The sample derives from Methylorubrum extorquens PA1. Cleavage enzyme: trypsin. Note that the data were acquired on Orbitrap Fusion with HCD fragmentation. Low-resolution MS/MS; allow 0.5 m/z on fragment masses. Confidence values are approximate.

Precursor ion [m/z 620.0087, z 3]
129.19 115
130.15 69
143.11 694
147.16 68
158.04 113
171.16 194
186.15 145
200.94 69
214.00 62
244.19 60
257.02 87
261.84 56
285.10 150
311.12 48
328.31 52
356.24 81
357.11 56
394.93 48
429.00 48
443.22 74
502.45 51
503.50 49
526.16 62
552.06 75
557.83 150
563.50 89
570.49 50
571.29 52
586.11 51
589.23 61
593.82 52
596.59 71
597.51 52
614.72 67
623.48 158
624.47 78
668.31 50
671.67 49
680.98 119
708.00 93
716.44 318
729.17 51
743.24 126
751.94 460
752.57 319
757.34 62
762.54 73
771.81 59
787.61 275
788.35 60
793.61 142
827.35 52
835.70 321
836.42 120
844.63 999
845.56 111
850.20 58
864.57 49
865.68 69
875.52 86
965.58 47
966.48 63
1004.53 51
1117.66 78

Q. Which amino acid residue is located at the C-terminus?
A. Lysine, written K.

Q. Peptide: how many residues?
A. Number of residues: 17.

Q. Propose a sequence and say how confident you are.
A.
  AVNAAADKLEINKEMLK (confidence 99%)

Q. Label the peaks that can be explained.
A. 147.16 [y1] | 762.54 [y6] | 875.52 [y7] | 1004.53 [y8] | 1117.66 [y9] | 623.48 [y10++] | 680.98 [y11++] | 716.44 [y12++] | 751.94 [y13++] | 787.61 [y14++] | 844.63 [y15++] | 563.50 [y15+++] | 171.16 [b2] | 285.10 [b3] | 356.24 [b4] | 129.19 [y1-H2O] | 835.70 [y15-H2O++] | 965.58 [b10-H2O] | 966.48 [b10-NH3] | 143.11 [a2] | 836.42 [b9-H2O or y15-NH3++]

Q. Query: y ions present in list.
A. y1, y6, y7, y8, y9, y10, y11, y12, y13, y14 and y15.

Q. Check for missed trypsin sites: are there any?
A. Missed cleavage count: 2; located after K8 and K13.